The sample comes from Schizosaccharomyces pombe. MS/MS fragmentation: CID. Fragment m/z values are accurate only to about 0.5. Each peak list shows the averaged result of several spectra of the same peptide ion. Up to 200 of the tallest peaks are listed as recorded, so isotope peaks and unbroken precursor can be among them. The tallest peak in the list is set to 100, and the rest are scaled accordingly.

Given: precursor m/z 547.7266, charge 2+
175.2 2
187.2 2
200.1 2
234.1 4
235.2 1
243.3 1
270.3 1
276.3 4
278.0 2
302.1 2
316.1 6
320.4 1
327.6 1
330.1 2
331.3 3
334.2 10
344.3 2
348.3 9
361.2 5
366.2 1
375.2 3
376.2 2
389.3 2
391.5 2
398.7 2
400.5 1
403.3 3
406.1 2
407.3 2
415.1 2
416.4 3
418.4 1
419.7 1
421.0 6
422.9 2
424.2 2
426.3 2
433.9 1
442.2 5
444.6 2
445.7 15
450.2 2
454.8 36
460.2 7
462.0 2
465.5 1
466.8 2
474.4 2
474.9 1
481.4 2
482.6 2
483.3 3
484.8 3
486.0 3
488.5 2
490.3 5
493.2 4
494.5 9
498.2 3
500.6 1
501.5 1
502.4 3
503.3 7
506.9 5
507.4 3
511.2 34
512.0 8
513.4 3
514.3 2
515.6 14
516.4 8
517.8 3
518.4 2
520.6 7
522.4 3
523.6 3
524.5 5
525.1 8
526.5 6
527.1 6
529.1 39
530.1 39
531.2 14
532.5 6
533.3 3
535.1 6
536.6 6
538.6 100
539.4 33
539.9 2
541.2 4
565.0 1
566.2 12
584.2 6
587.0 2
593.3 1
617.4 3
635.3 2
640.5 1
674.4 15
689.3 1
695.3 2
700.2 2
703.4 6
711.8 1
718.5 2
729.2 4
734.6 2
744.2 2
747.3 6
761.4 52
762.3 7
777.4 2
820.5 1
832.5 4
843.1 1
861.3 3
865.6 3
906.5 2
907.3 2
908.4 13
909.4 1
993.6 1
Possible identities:
#1 DAM[+15.9949]SYYNSK | 99%
Intensity explained: 43% | Backbone bonds with an ion: 6 of 8 | Protein's organism: Schizosaccharomyces pombe | Residues whose order the peaks leave open: D1-A2, S8-K9
Fragment assignments: y3 348.3; y4 511.2; y5 674.4; y6 761.4; y7 908.4; y7++ 454.8; b2 187.2; b3 334.2; b5 584.2; b6 747.3; b7 861.3; y7-H2O++ 445.7; b3-H2O 316.1; b5-H2O 566.2; parent-H2O++ 538.6; y6 isotope 762.3; y7 isotope 909.4